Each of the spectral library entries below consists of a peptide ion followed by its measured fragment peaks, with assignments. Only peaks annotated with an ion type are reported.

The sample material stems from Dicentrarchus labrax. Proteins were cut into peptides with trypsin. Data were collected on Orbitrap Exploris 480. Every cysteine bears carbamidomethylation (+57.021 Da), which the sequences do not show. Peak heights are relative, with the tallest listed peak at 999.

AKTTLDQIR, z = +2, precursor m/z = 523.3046
175.119 437 y1
200.139 410 b2
416.261 195 y3
487.786 100 y8(2+)
514.300 435 precursor-H2O(2+)
531.292 122 y4
644.374 162 y5
745.423 377 y6
828.453 157 y7-H2O
846.469 999 y7
P(correct): 99%